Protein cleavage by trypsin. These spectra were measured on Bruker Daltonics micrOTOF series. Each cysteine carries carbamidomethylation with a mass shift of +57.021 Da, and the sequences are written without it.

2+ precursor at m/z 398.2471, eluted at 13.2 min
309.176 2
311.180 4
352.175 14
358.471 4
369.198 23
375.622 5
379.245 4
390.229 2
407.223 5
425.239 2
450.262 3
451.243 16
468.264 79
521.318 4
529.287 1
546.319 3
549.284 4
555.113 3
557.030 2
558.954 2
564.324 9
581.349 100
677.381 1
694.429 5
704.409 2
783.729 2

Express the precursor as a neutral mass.
Subtract 1.00728 from the m/z and multiply the result by 2: 794.480 Da.

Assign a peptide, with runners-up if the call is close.
TLIVGHR
Confidence in the match: 0.99
Other possibilities: -

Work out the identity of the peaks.
m/z 369.20: y3
m/z 468.26: y4
m/z 581.35: y5
m/z 694.43: y6
m/z 352.18: y3-NH3
m/z 451.24: y4-NH3
m/z 564.32: y5-NH3

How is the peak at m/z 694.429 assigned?
You are looking at y6 at m/z 694.429, which corresponds to the last 6 residues (LIVGHR), charge 1+.

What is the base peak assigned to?
The peak at m/z 581.349 comes from y5, that is, the last 5 residues (IVGHR), charge 1+.